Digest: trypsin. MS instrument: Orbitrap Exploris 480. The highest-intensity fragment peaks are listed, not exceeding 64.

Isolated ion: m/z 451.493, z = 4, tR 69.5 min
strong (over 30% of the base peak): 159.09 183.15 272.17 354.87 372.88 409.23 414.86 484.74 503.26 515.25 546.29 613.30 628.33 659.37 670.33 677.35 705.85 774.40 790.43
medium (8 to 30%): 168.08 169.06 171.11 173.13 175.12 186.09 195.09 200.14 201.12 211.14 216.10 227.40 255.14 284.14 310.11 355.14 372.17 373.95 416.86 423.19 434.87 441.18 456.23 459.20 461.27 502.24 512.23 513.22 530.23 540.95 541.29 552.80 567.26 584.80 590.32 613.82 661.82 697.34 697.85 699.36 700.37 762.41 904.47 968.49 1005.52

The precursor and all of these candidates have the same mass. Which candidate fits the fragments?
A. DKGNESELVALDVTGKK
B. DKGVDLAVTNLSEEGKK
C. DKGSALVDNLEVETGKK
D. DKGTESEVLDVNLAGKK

The answer is B, DKGVDLAVTNLSEEGKK. Match counts for b and y ions: 0 for A, 11 for B, 1 for C and 0 for D.

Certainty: near certain
Peak labels: 461.27 = y(4), 503.26 = y(9) 2+, 515.25 = b(5), 552.80 = y(10) 2+, 590.32 = y(5), 628.33 = b(6), 677.35 = y(6), 699.36 = b(7), 790.43 = y(7), 904.47 = y(8), 1005.52 = y(9)